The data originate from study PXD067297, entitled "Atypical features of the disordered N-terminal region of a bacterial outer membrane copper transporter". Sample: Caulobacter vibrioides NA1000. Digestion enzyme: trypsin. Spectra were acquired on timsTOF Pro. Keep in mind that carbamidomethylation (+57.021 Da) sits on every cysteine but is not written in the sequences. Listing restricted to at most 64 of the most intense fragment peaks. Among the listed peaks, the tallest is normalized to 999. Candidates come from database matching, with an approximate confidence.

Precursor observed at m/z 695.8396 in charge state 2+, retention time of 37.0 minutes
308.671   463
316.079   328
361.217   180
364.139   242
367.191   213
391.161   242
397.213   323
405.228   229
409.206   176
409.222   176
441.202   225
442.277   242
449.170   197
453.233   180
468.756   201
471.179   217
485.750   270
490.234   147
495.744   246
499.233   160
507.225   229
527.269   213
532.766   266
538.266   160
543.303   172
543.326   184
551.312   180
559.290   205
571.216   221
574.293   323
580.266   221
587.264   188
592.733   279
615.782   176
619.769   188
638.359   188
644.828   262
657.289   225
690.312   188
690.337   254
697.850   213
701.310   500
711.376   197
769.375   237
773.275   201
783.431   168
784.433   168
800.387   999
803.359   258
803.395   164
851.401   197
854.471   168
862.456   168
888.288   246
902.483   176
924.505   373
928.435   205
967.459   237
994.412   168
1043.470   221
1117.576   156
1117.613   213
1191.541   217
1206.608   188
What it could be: {"VTFDQVYEAYR": "90%"}
Mods: none | Formula: C64H91N15O20 | Monoisotopic mass: 1389.6565 Da | Explained intensity: 18% | Bonds covered: 6 of 10 | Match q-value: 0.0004 | Neutral mass: 1389.665 Da | Residues the ladder does not order: V1-F3, A9-R11
Assigned peaks:
409.222 y3
538.266 y4
701.310 y5
800.387 y6
928.435 y7
1043.470 y8
690.337 b6
587.264 y9-NH3^2+